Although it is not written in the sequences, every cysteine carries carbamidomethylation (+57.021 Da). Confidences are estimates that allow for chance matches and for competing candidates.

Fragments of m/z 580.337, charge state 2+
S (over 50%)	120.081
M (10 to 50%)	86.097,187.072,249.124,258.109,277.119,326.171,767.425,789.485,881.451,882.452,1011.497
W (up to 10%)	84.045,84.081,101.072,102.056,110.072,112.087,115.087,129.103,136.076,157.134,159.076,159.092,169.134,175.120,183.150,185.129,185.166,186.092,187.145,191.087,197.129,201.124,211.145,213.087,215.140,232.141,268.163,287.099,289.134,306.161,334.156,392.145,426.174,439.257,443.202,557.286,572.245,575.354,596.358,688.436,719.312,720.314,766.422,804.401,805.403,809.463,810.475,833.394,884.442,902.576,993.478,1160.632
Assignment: DAAITLSSLLR - 0.99
Chemical formula: C50H90N14O17 | Monoisotopic mass: 1158.6608 Da | Matched intensity: 22% | Backbone bonds with an ion: 6 of 10 | Protein: Trehalase (SRIMR7_32315, A0ABY3Z963) | Measured neutral mass: 1158.659 Da
Ions assigned:
175.120 → y1
575.354 → y5
688.436 → y6
789.485 → y7
902.576 → y8
187.072 → b2
258.109 → b3
159.076 → a2
86.097 → L/I immonium
112.087 → R-NH3 immonium

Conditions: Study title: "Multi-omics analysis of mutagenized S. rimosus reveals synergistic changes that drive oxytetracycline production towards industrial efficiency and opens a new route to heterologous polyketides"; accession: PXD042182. Sample: Streptomyces rimosus subsp. rimosus. Protease for the digest: trypsin. MS instrument: Q Exactive HF. Processing: isotope clusters collapsed and converted to charge 1; other peaks left as measured.